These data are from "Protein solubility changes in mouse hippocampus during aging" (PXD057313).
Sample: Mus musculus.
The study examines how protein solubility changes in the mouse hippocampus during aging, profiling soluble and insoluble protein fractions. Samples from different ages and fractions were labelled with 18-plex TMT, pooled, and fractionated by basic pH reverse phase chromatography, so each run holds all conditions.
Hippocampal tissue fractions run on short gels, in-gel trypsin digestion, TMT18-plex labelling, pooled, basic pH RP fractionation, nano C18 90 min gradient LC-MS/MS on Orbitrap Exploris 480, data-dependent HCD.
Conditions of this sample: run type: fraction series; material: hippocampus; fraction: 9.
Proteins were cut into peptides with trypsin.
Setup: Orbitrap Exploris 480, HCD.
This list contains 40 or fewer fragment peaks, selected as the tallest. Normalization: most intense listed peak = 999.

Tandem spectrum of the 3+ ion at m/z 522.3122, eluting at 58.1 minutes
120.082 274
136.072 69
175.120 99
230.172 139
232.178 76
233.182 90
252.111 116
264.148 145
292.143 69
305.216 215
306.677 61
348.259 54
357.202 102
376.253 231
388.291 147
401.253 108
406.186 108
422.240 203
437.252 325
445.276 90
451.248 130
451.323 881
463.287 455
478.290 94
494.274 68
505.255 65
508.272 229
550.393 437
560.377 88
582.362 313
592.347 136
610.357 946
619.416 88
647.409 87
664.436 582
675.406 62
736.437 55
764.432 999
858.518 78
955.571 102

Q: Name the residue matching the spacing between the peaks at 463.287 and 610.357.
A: Subtraction gives 147.070, which matches the residue mass of phenylalanine (F) (147.068).

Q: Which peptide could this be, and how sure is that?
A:
- [+304.2071]-ASFPGHNVK[+304.2071] [secure, 99%]

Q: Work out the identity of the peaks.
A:
120.082,Imm-F
252.111,int HN
292.143,int PGH
305.216,intact tag
348.259,a1
376.253,b1
401.253,y4^2
406.186,int PGHN
445.276,b2-H2O
451.248,b6^2
451.323,y1
463.287,b2
478.290,y6^2
505.255,int PGHNV
508.272,b7^2
550.393,y2
582.362,a3
592.347,b3-H2O
610.357,b3
647.409,y3-NH3
664.436,y3
736.437,a5
764.432,b5
858.518,y5
955.571,y6

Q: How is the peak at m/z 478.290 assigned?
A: What appears at m/z 478.290 is y6^2, namely the last 6 residues (PGHNVK), charge 2+.